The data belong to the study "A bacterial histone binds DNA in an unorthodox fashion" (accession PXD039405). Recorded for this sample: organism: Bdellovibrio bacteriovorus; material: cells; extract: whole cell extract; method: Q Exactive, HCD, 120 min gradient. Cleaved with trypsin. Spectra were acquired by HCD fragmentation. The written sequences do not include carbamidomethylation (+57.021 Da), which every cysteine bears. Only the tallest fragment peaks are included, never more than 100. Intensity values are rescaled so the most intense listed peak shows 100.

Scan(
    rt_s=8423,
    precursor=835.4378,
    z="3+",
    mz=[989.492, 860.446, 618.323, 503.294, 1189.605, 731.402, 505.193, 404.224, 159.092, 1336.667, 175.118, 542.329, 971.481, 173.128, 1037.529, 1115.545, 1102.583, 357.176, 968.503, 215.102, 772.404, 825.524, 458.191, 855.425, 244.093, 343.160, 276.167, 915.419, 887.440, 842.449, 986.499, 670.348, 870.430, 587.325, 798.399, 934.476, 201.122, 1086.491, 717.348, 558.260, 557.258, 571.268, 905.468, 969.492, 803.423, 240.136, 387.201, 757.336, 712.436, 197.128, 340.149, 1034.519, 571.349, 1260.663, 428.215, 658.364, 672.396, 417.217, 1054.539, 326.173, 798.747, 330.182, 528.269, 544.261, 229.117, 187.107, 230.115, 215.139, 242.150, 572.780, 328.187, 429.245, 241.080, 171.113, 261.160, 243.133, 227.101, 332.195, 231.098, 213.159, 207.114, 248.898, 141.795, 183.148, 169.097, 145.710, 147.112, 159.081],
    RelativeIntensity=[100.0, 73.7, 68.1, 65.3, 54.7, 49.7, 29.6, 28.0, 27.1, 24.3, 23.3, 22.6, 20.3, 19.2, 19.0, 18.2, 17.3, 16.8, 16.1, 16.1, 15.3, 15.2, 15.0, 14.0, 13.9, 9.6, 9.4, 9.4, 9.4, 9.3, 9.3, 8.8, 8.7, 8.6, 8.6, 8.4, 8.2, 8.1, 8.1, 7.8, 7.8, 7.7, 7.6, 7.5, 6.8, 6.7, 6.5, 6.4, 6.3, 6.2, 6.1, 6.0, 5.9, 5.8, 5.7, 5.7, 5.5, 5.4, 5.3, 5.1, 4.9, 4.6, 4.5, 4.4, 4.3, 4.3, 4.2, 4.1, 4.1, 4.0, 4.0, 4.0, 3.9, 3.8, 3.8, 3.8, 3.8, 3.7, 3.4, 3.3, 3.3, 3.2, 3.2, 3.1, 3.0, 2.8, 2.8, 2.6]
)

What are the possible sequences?
VDVNELQGLSLFSIEELDVQTR - near certain

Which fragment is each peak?
989.492 = y8, 860.446 = y7, 618.323 = y5, 503.294 = y4, 1189.605 = y10, 731.402 = y6, 404.224 = y3, 1336.667 = y11, 175.118 = y1, 971.481 = y8-H2O, 173.128 = int(LS-CO), 1037.529 = b10-H2O, 1102.583 = y9, 357.176 = int(NEL), 968.503 = b9, 215.102 = b2, 458.191 = int(DVNE), 855.425 = b8, 244.093 = int(NE), 343.160 = int(VNE), 276.167 = y2, 842.449 = y7-H2O, 670.348 = b6, 798.399 = b7, 201.122 = int(LS), 557.258 = b5, 387.201 = y3-NH3, 428.215 = b4, 229.117 = int(LD), 187.107 = a2, 230.115 = int(QT), 215.139 = int(EL-CO), 242.150 = int(LQ), 328.187 = int(LDV), 171.113 = int(GL), 261.160 = int(LF), 243.133 = int(EL)

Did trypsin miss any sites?
None present.

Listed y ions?
y1, y2, y3, y4, y5, y6, y7, y8, y9, y10 and y11.